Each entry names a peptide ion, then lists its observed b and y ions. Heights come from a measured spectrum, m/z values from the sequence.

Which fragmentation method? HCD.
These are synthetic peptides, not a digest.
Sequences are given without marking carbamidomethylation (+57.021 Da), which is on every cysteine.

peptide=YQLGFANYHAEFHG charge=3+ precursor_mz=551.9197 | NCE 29
213.098, 27 y2
292.129, 97 b2
349.156, 8 y6 2+
360.167, 15 y3
405.213, 6 b3
430.688, 4 y7 2+
487.709, 13 y8 2+
489.209, 7 y4
523.228, 36 y9 2+
560.246, 22 y5
596.762, 20 y10 2+
625.273, 83 y11 2+
681.815, 100 y12 2+
697.305, 34 y6
745.844, 3 y13 2+
860.369, 10 y7
974.411, 16 y8
1045.449, 12 y9
1249.538, 4 y11

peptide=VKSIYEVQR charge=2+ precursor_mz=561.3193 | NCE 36
175.119, 8 y1
228.171, 10 b2
303.178, 2 y2
315.203, 4 b3
402.246, 8 y3
511.785, 7 y8 2+
531.289, 7 y4
694.352, 26 y5
807.436, 18 y6
894.468, 100 y7
1022.563, 3 y8

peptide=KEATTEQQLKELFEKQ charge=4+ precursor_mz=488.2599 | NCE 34
147.076, 100 y1
258.145, 39 b2
275.171, 84 y2
276.145, 16 y4 2+
329.182, 26 b3
330.664, 5 b6 2+
394.693, 5 b7 2+
404.214, 66 y3
430.230, 37 b4
461.256, 24 y7 2+
515.264, 8 b9 2+
517.798, 39 y8 2+
531.277, 47 b5
551.282, 71 y4
579.312, 3 b10 2+
581.827, 18 y9 2+
643.833, 39 b11 2+
645.856, 21 y10 2+
660.320, 39 b6
664.366, 21 y5
700.375, 8 b12 2+
710.378, 8 y11 2+
788.378, 11 b7
793.409, 24 y6
916.437, 11 b8
921.504, 13 y7
1029.521, 13 b9